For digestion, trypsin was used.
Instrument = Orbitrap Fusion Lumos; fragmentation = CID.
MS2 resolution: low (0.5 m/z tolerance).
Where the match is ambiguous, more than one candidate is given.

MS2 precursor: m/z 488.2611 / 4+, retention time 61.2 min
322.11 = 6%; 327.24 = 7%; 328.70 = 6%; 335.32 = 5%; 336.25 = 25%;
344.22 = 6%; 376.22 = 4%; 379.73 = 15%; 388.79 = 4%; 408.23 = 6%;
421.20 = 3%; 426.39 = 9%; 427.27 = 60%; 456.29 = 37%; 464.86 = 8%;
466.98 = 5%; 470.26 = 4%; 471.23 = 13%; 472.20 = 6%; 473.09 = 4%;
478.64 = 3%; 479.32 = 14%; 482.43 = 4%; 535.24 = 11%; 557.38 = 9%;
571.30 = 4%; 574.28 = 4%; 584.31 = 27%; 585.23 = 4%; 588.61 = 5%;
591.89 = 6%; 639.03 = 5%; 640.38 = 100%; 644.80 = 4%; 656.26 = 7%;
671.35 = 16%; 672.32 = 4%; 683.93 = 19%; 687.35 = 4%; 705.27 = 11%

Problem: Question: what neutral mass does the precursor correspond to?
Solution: The value is 1949.015 Da, the product of (m/z − 1.00728) and 4.

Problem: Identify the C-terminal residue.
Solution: Arginine, written R.

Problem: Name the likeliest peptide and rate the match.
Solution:
1. (+229.16)-SPGLSPLLHYPSC(+57.02)HR, almost certain

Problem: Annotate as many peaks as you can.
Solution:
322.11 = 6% [?]; 327.24 = 7% [?]; 328.70 = 6% [?]; 335.32 = 5% [?]; 336.25 = 25% [b5^2];
344.22 = 6% [?]; 376.22 = 4% [?]; 379.73 = 15% [?]; 388.79 = 4% [?]; 408.23 = 6% [?];
421.20 = 3% [?]; 426.39 = 9% [?]; 427.27 = 60% [y10^3]; 456.29 = 37% [y11^3]; 464.86 = 8% [?];
466.98 = 5% [?]; 470.26 = 4% [?]; 471.23 = 13% [b3]; 472.20 = 6% [?]; 473.09 = 4% [?];
478.64 = 3% [y7^2]; 479.32 = 14% [?]; 482.43 = 4% [?]; 535.24 = 11% [y8^2]; 557.38 = 9% [b9-18^2];
571.30 = 4% [?]; 574.28 = 4% [?]; 584.31 = 27% [b4]; 585.23 = 4% [b4 M+1]; 588.61 = 5% [?];
591.89 = 6% [y9^2]; 639.03 = 5% [?]; 640.38 = 100% [y10^2]; 644.80 = 4% [?]; 656.26 = 7% [y5];
671.35 = 16% [b5]; 672.32 = 4% [b5 M+1]; 683.93 = 19% [y11^2]; 687.35 = 4% [?]; 705.27 = 11% [?]

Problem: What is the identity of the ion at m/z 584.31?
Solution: mz=584.31; ion=b4; description=the first 4 residues (SPGL), charge 1+

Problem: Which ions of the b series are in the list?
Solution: b3, b4 and b5.

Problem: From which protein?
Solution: Tetratricopeptide repeat protein 31 (TTC31, Q49AM3), residues 464 to 478.